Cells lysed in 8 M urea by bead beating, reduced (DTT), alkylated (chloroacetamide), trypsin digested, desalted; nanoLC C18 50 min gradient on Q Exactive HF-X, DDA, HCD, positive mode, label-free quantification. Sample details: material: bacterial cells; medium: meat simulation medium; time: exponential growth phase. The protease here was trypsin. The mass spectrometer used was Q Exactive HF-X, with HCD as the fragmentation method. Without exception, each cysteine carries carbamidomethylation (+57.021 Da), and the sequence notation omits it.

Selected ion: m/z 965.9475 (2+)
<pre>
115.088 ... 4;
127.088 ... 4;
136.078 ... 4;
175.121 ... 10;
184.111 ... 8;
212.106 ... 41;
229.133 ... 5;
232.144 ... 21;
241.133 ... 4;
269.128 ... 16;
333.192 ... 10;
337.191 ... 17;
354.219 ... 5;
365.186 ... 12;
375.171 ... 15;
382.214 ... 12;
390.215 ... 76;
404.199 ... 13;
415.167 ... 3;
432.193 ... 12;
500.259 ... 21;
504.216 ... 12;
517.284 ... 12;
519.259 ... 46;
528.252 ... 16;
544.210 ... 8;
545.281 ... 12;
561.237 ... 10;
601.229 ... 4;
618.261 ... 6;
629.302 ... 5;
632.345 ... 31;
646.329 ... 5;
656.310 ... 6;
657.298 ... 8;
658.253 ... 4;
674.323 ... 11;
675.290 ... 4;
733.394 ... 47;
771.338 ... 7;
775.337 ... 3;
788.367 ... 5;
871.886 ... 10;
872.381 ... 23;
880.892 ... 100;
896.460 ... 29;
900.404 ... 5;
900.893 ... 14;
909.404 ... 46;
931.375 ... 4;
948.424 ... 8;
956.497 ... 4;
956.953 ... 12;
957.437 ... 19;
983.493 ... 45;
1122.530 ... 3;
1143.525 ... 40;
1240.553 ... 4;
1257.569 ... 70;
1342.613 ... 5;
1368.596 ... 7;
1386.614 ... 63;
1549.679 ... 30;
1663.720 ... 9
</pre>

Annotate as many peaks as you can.
175.121 -> y1, 232.144 -> y2, 333.192 -> y3, 390.215 -> y4, 519.259 -> y5, 632.345 -> y6, 733.394 -> y7, 896.460 -> y8, 983.493 -> y9, 1143.525 -> y10, 1257.569 -> y11, 1386.614 -> y12, 1549.679 -> y13, 775.337 -> y13²⁺, 1663.720 -> y14, 880.892 -> y15²⁺, 909.404 -> y16²⁺, 382.214 -> b4, 545.281 -> b5, 674.323 -> b6, 788.367 -> b7, 1240.553 -> y11-NH3, 1368.596 -> y12-H2O, 871.886 -> y15-H2O²⁺, 872.381 -> y15-NH3²⁺, 900.404 -> y16-H2O²⁺, 900.893 -> y16-NH3²⁺, 365.186 -> b4-NH3, 528.252 -> b5-NH3, 656.310 -> b6-H2O, 657.298 -> b6-NH3, 771.338 -> b7-NH3, 931.375 -> b8-NH3, 354.219 -> a4, 517.284 -> a5, 646.329 -> a6, 957.437 -> precursor-NH3²⁺, 184.111 -> PN-CO internal, 212.106 -> PN internal, 269.128 -> GPN internal, 375.171 -> PNY internal, 432.193 -> GPNY internal, 504.216 -> PNYE internal, 618.261 -> PNYEN internal, 136.078 -> imm Y

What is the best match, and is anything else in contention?
IGPNYENCSYTLEGTGR - 0.99

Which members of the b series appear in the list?
b4, b5, b6 and b7.